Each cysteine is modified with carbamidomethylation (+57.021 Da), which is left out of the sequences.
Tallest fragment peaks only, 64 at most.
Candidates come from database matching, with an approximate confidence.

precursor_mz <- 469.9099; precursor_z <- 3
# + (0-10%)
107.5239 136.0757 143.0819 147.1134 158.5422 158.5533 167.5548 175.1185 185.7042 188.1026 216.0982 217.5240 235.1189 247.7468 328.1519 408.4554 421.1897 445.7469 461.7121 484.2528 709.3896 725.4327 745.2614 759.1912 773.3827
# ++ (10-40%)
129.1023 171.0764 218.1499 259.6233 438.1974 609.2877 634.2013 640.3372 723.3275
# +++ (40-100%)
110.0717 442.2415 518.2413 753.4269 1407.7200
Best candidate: LRGDPTLHPGGCK
Estimated confidence: 0.99
Modified residues: only the fixed ones | Formula: C59H98N20O18S | Intensity explained: 67% | Cleavages seen: 6 of 12 | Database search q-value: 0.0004 | From protein: Flagellar assembly protein FliH (fliH, P31068) | Location: 188-200 | Organism: Escherichia coli | Observed mass: 1406.708 Da | Residues whose order the peaks leave open: L1-D4, P5-T6, G10-C12
Interpreted peaks: 110.0717 Imm-H | 129.1023 y1-H2O | 147.1134 y1 | 235.1189 int(HP) | 259.6233 y5++ | 328.1519 y6++ | 421.1897 y4 | 442.2415 b4 | 445.7469 b8++ | 518.2413 y5 | 640.3372 b6 | 725.4327 a7 | 753.4269 b7 | 1407.7200 p

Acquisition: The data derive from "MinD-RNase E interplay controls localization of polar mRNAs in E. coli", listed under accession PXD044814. Material from Escherichia coli was analysed. Conditions of this sample: strain: chi1488 (minicell-producing); material: minicells (cell poles); extract: anti-GFP pull-down of MS2-GFP-bound RNA, on-bead tryptic digest. Peptides were generated by digestion with trypsin. Instrument for these spectra: Q Exactive Plus. Fragment peaks have been charge-reduced to 1+ wherever their charge could be determined.